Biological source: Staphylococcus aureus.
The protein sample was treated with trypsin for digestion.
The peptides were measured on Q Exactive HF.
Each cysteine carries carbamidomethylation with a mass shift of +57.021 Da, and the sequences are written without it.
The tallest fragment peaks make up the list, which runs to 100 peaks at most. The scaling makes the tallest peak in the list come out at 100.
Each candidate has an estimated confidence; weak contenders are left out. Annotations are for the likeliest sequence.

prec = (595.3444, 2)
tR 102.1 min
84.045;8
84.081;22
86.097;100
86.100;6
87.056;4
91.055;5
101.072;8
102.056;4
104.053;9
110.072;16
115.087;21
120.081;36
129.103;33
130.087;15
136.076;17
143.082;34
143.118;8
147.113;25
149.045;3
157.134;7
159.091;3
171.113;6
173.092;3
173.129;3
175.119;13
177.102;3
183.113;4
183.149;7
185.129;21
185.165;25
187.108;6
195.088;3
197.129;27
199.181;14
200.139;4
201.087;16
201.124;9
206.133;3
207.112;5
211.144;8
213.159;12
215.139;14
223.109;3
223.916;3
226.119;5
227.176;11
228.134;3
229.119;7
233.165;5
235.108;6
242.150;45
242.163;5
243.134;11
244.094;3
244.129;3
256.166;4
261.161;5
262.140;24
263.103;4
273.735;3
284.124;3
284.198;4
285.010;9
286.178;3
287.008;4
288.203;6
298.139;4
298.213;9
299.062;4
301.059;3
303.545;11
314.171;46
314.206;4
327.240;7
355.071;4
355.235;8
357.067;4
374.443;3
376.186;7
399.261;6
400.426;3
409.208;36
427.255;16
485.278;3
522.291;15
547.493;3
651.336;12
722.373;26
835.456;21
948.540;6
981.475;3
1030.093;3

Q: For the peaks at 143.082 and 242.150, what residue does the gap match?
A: Observed 99.068, residue mass 99.068, matched to valine (V).

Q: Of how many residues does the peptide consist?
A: Peptide length = 11 residues.

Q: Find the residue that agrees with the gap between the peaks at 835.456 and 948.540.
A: The gap comes to 113.084. The residue that fits is leucine or isoleucine (L/I), residue mass 113.084.

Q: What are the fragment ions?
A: 147.113 (y1), 262.140 (y2), 409.208 (y3), 522.291 (y4), 651.336 (y5), 722.373 (y6), 835.456 (y7), 948.540 (y8), 143.082 (b2), 242.150 (b3), 355.235 (b4), 129.103 (y1-H2O), 130.087 (y1-NH3), 244.129 (y2-H2O), 115.087 (a2), 327.240 (a4), 143.118 (int(AV-CO)), 157.134 (int(LA-CO)), 171.113 (int(AV)), 173.092 (int(AE-CO)), 185.129 (int(LA)), 185.165 (int(VI-CO)), 199.181 (int(IL-CO)), 201.087 (int(AE)), 213.159 (int(VI)), 215.139 (int(EI-CO)), 227.176 (int(IL)), 233.165 (int(IF-CO)), 235.108 (int(FD-CO)), 243.134 (int(EI)), 261.161 (int(IF)), 263.103 (int(FD)), 284.198 (int(AVI)), 298.213 (int(ILA)), 314.171 (int(LAE)), 376.186 (int(IFD)), 427.255 (int(ILAE)), 84.045 (imm E-H2O), 84.081 (imm K-NH3), 86.097 (imm L/I), 102.056 (imm E), 120.081 (imm F)

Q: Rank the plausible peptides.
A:
  AAVILAEIFDK (99%)

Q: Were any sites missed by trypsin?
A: No.